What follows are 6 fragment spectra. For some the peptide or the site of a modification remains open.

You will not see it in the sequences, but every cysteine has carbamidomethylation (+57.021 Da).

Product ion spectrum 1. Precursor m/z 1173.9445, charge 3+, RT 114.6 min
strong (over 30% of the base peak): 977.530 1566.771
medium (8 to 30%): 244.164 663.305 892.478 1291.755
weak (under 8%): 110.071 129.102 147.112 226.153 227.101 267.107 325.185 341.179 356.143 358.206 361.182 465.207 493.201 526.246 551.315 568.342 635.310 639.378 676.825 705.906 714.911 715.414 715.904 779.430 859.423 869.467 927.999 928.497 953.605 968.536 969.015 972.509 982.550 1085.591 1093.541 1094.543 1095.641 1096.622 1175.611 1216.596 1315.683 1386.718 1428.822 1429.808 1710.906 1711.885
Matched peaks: 110.071 -> imm H; 129.102 -> a1; 147.112 -> y1; 226.153 -> y2-H2O; 244.164 -> y2; 267.107 -> internal EH; 325.185 -> internal PLN; 341.179 -> y3-NH3; 358.206 -> y3; 551.315 -> y5-NH3; 568.342 -> y5; 639.378 -> y6; 869.467 -> y8; 892.478 -> y16 2+; 927.999 -> y17 2+; 928.497 -> y17 2+ isotope; 969.015 -> y18-NH3 2+; 977.530 -> y18 2+; 982.550 -> y9; 1095.641 -> y10
Candidates:
1. (carb)-IWYHTFYNELRVAPDEHPILLTEAPLNPK: 0.90
Molecular formula: C165H243N41O45 | Share of listed intensity explained: 56% | Species: Homo sapiens

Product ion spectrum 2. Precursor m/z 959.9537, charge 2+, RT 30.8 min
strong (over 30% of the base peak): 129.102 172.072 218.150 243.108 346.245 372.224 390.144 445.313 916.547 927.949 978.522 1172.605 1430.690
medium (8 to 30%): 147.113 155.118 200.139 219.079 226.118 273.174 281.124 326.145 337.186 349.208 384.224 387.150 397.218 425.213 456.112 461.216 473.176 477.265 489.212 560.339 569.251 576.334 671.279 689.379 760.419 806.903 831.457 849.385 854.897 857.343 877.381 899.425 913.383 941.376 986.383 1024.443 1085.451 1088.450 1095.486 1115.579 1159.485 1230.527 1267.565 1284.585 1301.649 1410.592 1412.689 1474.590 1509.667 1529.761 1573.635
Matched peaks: 129.102 -> y1-H2O; 147.113 -> y1; 172.072 -> b2; 200.139 -> y2-H2O; 218.150 -> y2; 219.079 -> internal AM(ox); 243.108 -> b3; 326.145 -> b4-CH4SO; 346.245 -> y3; 387.150 -> internal AAED; 390.144 -> b4; 425.213 -> b5-CH4SO; 445.313 -> y4; 461.216 -> a5; 489.212 -> b5; 560.339 -> y5; 671.279 -> b13-H2O 2+; 689.379 -> y6; 760.419 -> y7; 831.457 -> y8; 877.381 -> b9-CH4SO; 913.383 -> a9; 927.949 -> precursor-CH4SO 2+; 941.376 -> b9; 978.522 -> y9; 1024.443 -> b10-CH4SO; 1088.450 -> b10; 1095.486 -> b11-CH4SO; 1115.579 -> y10; 1159.485 -> b11; 1172.605 -> y11; 1230.527 -> b12; 1301.649 -> y12; 1410.592 -> b14-CH4SO; 1412.689 -> y13-H2O; 1430.690 -> y13; 1474.590 -> b14; 1509.667 -> b15-CH4SO; 1529.761 -> y14
Candidates:
1. GNAM(ox)VEEGHFAAEDVKAK: 0.99
Molecular formula: C81H127N23O29S | Share of listed intensity explained: 70% | Species: Homo sapiens

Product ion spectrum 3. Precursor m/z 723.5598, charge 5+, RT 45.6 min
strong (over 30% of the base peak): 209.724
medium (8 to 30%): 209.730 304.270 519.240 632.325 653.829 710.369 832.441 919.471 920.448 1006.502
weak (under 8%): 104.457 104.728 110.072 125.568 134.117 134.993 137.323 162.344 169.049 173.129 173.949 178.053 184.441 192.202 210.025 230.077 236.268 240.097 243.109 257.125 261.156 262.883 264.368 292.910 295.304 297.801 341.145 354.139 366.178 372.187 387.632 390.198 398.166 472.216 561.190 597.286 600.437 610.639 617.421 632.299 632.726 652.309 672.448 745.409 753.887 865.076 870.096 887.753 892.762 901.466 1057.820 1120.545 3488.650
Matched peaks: 110.072 -> imm H; 261.156 -> y2; 366.178 -> internal IDH; 372.187 -> y3-H2O; 390.198 -> y3; 519.240 -> y4; 632.299 -> b11-H2O 2+; 632.325 -> y5; 745.409 -> y6; 832.441 -> y7; 870.096 -> b22 3+; 901.466 -> y8-H2O; 919.471 -> y8; 1006.502 -> y9; 1120.545 -> y10
Candidates:
1. EESKIDHLTNNRNDLISKEEQNSSSLLEENK: 0.90
Molecular formula: C148H245N45O60 | Share of listed intensity explained: 30% | Species: Homo sapiens

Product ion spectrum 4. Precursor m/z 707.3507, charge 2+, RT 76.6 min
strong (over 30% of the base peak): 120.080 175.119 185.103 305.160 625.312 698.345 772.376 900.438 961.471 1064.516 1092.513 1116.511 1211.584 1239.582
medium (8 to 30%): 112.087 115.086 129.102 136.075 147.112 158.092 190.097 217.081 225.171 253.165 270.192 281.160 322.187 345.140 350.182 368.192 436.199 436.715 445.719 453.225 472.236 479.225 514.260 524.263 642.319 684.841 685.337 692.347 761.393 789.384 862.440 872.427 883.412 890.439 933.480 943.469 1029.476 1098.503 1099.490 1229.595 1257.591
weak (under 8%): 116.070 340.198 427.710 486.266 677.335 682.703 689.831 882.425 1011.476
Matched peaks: 112.087 -> imm R-NH3; 120.080 -> imm F; 158.092 -> y1-NH3; 175.119 -> y1; 217.081 -> internal SE; 270.192 -> a2; 281.160 -> b2-NH3; 305.160 -> y2-NH3; 322.187 -> y2; 345.140 -> internal SEQ; 368.192 -> b3-NH3; 436.199 -> y3-NH3; 436.715 -> b7-H2O 2+; 445.719 -> b7 2+; 453.225 -> y3; 472.236 -> b8-H2O 2+; 486.266 -> a4; 514.260 -> b4; 524.263 -> y4; 625.312 -> y5; 642.319 -> b5; 698.345 -> precursor-H2O 2+; 761.393 -> a6; 772.376 -> y6; 789.384 -> b6; 862.440 -> a7; 872.427 -> b7-H2O; 882.425 -> y7-H2O; 883.412 -> y7-NH3; 890.439 -> b7; 900.438 -> y7; 933.480 -> a8; 943.469 -> b8-H2O; 961.471 -> b8; 1011.476 -> y8-H2O; 1029.476 -> y8; 1064.516 -> a9; 1092.513 -> b9; 1098.503 -> y9-H2O; 1099.490 -> y9-NH3; 1116.511 -> y9; 1211.584 -> a10; 1239.582 -> b10
Candidates:
1. (ac)-RVSEQFTAMFR: 0.99
Molecular formula: C62H96N18O18S | Share of listed intensity explained: 79% | Species: Homo sapiens

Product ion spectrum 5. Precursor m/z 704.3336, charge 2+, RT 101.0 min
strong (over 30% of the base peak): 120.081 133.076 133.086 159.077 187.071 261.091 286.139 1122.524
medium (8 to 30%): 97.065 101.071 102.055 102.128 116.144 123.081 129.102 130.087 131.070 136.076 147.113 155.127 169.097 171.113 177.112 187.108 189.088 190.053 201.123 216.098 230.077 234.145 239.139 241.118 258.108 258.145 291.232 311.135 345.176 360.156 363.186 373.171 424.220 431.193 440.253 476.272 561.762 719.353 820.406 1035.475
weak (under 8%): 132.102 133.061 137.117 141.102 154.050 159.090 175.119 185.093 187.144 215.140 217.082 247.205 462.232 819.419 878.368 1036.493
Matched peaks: 101.071 -> imm Q; 102.055 -> imm E; 129.102 -> y1-H2O; 130.087 -> y1-NH3; 147.113 -> y1; 159.077 -> a2; 187.071 -> b2; 234.145 -> y2; 258.145 -> a3; 286.139 -> b3; 345.176 -> y3-H2O; 363.186 -> y3; 373.171 -> b4; 476.272 -> y4; 561.762 -> y10 2+; 719.353 -> y6; 820.406 -> y7; 1122.524 -> y10
Candidates:
1. DAVSNTTN(deam)QLESK: 0.50
2. DAVSNTTNQ(deam)LESK: 0.40
3. DAVSN(deam)TTNQLESK: 0.05
The peaks do not settle the modification site.
Species: Homo sapiens

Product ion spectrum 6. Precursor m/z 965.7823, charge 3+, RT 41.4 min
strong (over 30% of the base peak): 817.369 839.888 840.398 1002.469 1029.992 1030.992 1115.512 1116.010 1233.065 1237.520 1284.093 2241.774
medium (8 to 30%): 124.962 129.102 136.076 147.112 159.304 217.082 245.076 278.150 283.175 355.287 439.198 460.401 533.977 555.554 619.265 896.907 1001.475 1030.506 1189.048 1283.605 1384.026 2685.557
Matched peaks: 217.082 -> b2; 283.175 -> internal PGK; 619.265 -> y15 2+; 817.369 -> y20 2+; 1001.475 -> y24 2+; 1029.992 -> y25 2+; 1115.512 -> y27 2+; 1116.010 -> y27 2+ isotope; 1189.048 -> y28 2+; 1237.520 -> y15
Candidates:
1. ESLTSFGNGPLSAGGPGKPGGGGGGSGSSSMSR isolated at M+1: 0.45
2. ESLTSFGN(deam)GPLSAGGPGKPGGGGGGSGSSSMSR: 0.10
Deamidation and a 13C precursor both add about 1 Da.

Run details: Sample origin: Homo sapiens. The protein sample was treated with trypsin for digestion. Fragment ions were generated by HCD.